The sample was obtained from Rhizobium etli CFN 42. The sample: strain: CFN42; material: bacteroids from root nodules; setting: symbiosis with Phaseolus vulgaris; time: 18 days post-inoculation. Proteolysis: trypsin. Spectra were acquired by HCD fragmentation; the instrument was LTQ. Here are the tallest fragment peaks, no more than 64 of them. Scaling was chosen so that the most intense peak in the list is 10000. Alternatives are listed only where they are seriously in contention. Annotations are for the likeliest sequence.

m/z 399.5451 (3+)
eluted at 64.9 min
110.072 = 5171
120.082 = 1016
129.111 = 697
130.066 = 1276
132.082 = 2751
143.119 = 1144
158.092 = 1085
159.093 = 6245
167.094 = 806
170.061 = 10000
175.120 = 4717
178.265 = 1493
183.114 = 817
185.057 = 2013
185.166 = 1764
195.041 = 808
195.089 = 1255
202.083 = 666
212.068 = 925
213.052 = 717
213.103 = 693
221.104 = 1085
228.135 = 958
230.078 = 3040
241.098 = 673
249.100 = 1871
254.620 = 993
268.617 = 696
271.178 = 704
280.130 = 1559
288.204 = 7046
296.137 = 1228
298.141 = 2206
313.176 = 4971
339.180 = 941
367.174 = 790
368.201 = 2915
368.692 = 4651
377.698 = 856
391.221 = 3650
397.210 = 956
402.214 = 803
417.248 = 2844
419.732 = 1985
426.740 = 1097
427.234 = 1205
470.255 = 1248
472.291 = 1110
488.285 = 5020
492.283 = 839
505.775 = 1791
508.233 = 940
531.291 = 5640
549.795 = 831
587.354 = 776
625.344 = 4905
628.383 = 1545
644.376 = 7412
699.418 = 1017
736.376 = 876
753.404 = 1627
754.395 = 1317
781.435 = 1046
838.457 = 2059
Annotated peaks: 175.120 -> y1 +R, 288.204 -> y2 +L, 417.248 -> y3 +E, 531.291 -> y4 +N, 644.376 -> y5 +L, 781.435 -> y6 +H, 391.221 -> y6^2+, 838.457 -> y7 +G, 419.732 -> y7^2+, 470.255 -> y8^2+ +T, 505.775 -> y9^2+ +A, 158.092 -> y1-NH3, 271.178 -> y2-NH3, 296.137 -> internal-TGH, 367.174 -> internal-ATGH, 110.072 -> imm. H, 159.093 -> imm. W
Top hit: WATGHLNELR (0.99)
Modifications: none
Elemental formula: C53H81N17O15
Mass error: +3.1 ppm
Cleavages seen: 9 of 9
Species: Rhizobium etli
Observed mass: 1195.613 Da